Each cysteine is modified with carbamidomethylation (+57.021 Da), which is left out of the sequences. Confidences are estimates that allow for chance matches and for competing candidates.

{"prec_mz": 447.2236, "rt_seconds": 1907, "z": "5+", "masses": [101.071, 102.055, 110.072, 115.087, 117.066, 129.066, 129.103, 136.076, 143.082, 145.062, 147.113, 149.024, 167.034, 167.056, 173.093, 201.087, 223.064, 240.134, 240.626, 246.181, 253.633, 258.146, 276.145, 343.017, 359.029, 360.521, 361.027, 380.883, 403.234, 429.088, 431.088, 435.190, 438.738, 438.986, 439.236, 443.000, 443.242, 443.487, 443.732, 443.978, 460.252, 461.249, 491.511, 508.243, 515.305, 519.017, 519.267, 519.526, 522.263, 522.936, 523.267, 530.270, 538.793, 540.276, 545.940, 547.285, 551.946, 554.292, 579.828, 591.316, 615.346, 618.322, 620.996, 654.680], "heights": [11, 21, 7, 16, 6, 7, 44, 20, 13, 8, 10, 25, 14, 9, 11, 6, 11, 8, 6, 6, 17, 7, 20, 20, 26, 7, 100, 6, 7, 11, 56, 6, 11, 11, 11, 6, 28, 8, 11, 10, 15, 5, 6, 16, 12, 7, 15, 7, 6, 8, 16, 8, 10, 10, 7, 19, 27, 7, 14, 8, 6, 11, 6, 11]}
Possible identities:
1) TKDYASGGAQKTKDYASGGAQK (highly likely, 90%)
Backbone bonds with an ion: 9 of 21; Measured neutral mass: 2231.082 Da; Order taken from the database: T1-D3, G7-Y15, G19-Q21
Identified fragments: 101.071: immonium Q, 129.103: y1-H2O, 136.076: immonium Y, 147.113: y1, 173.093: b3²⁺, 258.146: y2-NH3, 403.234: y4, 460.252: y5, 508.243: b4, 522.936: y16³⁺, 547.285: y6, 551.946: y17³⁺, 618.322: y7

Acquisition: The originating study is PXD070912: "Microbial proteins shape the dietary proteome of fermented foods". Experimental condition: material: tempeh; extract: SDS lysate, S-Trap tryptic peptides. Proteins were digested with trypsin. The instrument was Orbitrap Exploris 480, and the fragmentation method was HCD.